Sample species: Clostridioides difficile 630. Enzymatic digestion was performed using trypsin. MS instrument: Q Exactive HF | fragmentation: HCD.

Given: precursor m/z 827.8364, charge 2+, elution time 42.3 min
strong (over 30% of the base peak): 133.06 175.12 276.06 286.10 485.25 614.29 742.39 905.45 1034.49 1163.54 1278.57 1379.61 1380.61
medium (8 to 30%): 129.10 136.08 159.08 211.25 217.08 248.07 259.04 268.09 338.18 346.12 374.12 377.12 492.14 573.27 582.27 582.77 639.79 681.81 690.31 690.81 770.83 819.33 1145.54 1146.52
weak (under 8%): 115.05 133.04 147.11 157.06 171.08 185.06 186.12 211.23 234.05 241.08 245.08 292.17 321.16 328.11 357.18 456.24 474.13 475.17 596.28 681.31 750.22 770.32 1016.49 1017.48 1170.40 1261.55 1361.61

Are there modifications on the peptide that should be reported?
Yes. To be listed: carbamidomethylation on C2.

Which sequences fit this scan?
* DC[Carbamidomethyl]TDEEYKEFYR [99%]

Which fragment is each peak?
- imm(C(cam)), 133.04
- imm(Y), 136.08
- y1+, 175.12
- int(TD), 217.08
- int(DE), 245.08
- a2+, 248.07
- b2+, 276.06
- int(YK), 292.17
- y2-NH3+, 321.16
- int(TDE-H2O), 328.11
- y2+, 338.18
- int(TDE), 346.12
- int(DEE), 374.12
- b3+, 377.12
- b4-H2O+, 474.13
- int(TDEE), 475.17
- y3+, 485.25
- b4+, 492.14
- y8-H2O++, 573.27
- y8++, 582.27
- y8++ isotope, 582.77
- y4-H2O+, 596.28
- y4+, 614.29
- y9++, 639.79
- y10-H2O++, 681.31
- y10++, 690.31
- y10++ isotope, 690.81
- y5+, 742.39
- b6+, 750.22
- y11++, 770.32
- prec-NH3++, 819.33
- y6+, 905.45
- y7-H2O+, 1016.49
- y7+, 1034.49
- y8-NH3+, 1146.52
- y8+, 1163.54
- y9+, 1278.57
- y10-H2O+, 1361.61
- y10+, 1379.61
- y10+ isotope, 1380.61